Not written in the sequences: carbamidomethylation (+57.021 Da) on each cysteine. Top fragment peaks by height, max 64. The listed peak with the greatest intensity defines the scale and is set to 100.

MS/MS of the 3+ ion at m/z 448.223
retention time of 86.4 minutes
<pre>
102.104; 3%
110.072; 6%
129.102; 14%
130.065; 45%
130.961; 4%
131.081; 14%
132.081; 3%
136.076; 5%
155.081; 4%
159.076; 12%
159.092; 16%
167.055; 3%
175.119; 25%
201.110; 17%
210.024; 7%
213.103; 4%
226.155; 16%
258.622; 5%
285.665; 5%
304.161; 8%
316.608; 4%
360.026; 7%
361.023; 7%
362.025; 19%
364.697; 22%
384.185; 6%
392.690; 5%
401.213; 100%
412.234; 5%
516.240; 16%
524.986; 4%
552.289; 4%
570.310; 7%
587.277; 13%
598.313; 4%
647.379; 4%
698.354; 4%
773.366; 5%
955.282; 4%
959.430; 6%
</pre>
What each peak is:
mz,ion
175.119,y1
304.161,y2
401.213,y3
201.110,y3^2+
516.240,y4
258.622,y4^2+
587.277,y5
959.430,y7
159.076,b2
384.185,y3-NH3
552.289,b5-H2O
131.081,a2
155.081,internal GP
226.155,internal PK
412.234,internal PKW
598.313,internal PKWW
159.092,immonium W
Putative peptide: TGPKWWADPER 99%
Elemental formula: C62H87N17O17
Backbone bonds with an ion: 7 of 10
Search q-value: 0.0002
Source protein: Uncharacterized protein (C3747_22g93, A0A2V2XD18)
Protein positions: 27-37
Organism: Trypanosoma cruzi
Residues the ladder does not order: T1-G2, P3-K4

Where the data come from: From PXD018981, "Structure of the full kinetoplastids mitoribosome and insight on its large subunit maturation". Species in the dataset: Leishmania tarentolae and Trypanosoma cruzi cruzi. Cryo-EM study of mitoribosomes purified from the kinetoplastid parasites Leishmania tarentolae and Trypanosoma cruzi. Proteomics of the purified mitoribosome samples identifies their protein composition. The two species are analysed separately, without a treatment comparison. The digest was prepared with trypsin. Instrument for these spectra: Q Exactive.